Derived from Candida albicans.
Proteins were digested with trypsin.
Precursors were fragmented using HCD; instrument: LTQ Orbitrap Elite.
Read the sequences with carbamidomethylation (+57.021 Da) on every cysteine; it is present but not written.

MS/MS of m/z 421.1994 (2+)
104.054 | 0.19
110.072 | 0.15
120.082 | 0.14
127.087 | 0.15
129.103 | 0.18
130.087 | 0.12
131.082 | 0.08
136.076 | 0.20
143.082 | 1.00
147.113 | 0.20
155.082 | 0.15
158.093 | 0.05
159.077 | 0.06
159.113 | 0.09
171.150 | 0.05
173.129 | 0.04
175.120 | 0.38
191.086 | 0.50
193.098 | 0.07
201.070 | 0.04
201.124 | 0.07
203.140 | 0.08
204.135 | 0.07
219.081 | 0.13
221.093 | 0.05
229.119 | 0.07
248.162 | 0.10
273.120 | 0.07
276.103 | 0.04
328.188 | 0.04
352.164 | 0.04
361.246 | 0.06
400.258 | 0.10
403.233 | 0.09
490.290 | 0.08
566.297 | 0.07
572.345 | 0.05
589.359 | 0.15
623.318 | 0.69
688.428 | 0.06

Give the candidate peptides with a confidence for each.
SMGYIDR - secure, 99%

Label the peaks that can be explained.
mz,ion
175.120,y1
403.233,y3
566.297,y4
623.318,y5
219.081,b2
276.103,b3
158.093,y1-NH3
273.120,y2-NH3
201.070,b2-H2O
191.086,a2
193.098,int GY-CO
201.124,int ID-CO
221.093,int GY
229.119,int ID
104.054,imm M
136.076,imm Y

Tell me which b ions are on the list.
b2 and b3.

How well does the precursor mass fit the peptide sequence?
Calculation gives m/z 421.1973, hence an error of +5.1 ppm.